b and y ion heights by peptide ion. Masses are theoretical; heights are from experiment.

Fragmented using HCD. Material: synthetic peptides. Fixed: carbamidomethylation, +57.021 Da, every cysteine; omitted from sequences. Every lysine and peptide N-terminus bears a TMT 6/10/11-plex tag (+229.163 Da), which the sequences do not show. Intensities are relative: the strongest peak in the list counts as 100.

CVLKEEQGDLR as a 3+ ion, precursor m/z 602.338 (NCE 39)
175.1190 24 y1
288.2030 100 y2
390.2009 11 b1
480.3093 6 b4²⁺
489.2693 7 b2
544.8306 5 b5²⁺
588.3100 3 y5
609.3519 5 b6²⁺
673.3812 3 b7²⁺
701.8918 3 b8²⁺
708.4064 1 y10²⁺
717.3526 2 y6
759.4053 23 b9²⁺
815.9474 2 b10²⁺
846.3952 2 y7

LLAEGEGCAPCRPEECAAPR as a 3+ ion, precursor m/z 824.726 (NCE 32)
175.1190 22 y1
272.1717 20 y2
343.2088 6 y3
343.2543 72 b1
414.2459 6 y4
456.3383 43 b2
465.2109 5 y8²⁺
527.3754 29 b3
543.2615 4 y9²⁺
574.2766 26 y5
623.2768 2 y10²⁺
656.4180 41 b4
671.8032 16 y11²⁺
703.3192 21 y6
707.3217 9 y12²⁺
713.4395 17 b5
772.3816 24 b12²⁺
787.3370 4 y13²⁺
815.8478 65 y14²⁺
832.3618 2 y7
842.4821 34 b6
880.3691 3 y15²⁺
885.4293 18 b14²⁺
899.5035 16 b7
908.8798 59 y16²⁺
929.4146 51 y8
949.9506 18 b15²⁺
973.4011 23 y17²⁺
1008.9197 48 y18²⁺
1029.9658 13 b16²⁺
1059.5342 18 b8
1065.4617 100 y19²⁺
1101.0029 43 b18²⁺
1130.5713 25 b9
1149.5294 13 b19²⁺
1342.5991 2 y11
1387.6548 2 b11

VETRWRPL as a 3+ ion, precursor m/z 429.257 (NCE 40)
132.1019 5 y1
229.1547 100 y2
329.2386 5 b1
358.2186 71 b4²⁺
364.2217 22 y5²⁺
385.2558 35 y3
451.2583 20 b5²⁺
479.2669 3 y7²⁺
529.3088 14 b6²⁺
559.3289 48 b3
571.3351 78 y4
715.4300 4 b4
901.5093 9 b5

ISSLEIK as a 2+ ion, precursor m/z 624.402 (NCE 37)
343.2543 69 b1
376.2757 81 y1
430.2863 31 b2
489.3598 55 y2
517.3184 36 b3
618.4024 36 y3
630.4024 31 b4
731.4865 27 y4
759.4450 94 b5
818.5185 31 y5
872.5291 37 b6
905.5505 100 y6

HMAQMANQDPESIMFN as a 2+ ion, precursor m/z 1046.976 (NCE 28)
133.0608 6 y1
280.1292 17 y2
498.2696 10 b2
611.2858 12 y5
628.7893 58 b9²⁺
677.3157 8 b10²⁺
697.3653 12 b4
741.8370 31 b11²⁺
785.3530 48 b12²⁺
828.4058 14 b5
837.3811 18 y7
841.8950 19 b13²⁺
899.4429 17 b6
907.4153 27 b14²⁺
1013.4858 15 b7
1141.5444 15 b8
1256.5713 100 b9
1482.6667 10 b11

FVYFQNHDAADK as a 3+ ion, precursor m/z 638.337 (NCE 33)
376.2757 52 y1
377.2386 12 b1
443.2350 45 y6²⁺
476.3070 24 b2
491.3027 33 y2
500.2565 11 y7²⁺
562.3398 55 y3
564.2858 2 y8²⁺
583.3032 20 b7²⁺
637.8200 4 y9²⁺
640.8167 100 b8²⁺
676.3353 28 b9²⁺
711.8538 9 b10²⁺
719.3516 4 y10²⁺
748.4039 76 y5
768.8859 3 y11²⁺
769.3673 10 b11²⁺
786.4388 24 b4
885.4628 10 y6
914.4974 23 b5
999.5057 5 y7
1028.5403 27 b6
1127.5642 1 y8

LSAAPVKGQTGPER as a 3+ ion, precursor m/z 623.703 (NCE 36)
175.1190 83 y1
304.1616 2 y2
343.2543 49 b1
401.2143 6 y3
430.2863 25 b2
458.2358 15 y4
501.3234 40 b3
551.3143 15 y8²⁺
559.2834 10 y5
563.3734 42 b7²⁺
572.3605 74 b4
591.8842 14 b8²⁺
600.8485 2 y9²⁺
649.3749 68 y10²⁺
655.9135 37 b9²⁺
669.4133 2 b5
684.8935 28 y11²⁺
687.3420 5 y6
706.4373 27 b10²⁺
720.4120 24 y12²⁺
734.9481 41 b11²⁺
744.3635 28 y7
763.9280 100 y13²⁺
768.4817 8 b6
783.4744 5 b12²⁺
847.9957 63 b13²⁺
1101.6213 10 y8
1200.6898 3 y9
1297.7426 26 y10
1368.7797 7 y11
1439.8168 1 y12
1526.8489 2 y13

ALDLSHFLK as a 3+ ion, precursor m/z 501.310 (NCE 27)
301.2073 1 b1
318.7177 2 y3²⁺
376.2757 40 y1
387.2472 45 y4²⁺
414.2914 1 b2
430.7632 7 y5²⁺
433.7503 100 b6²⁺
487.3052 37 y6²⁺
489.3598 100 y2
507.2845 65 b7²⁺
529.3184 38 b3
563.8265 14 b8²⁺
636.4282 76 y3
642.4024 13 b4
729.4344 54 b5
773.4871 3 y4
866.4933 4 b6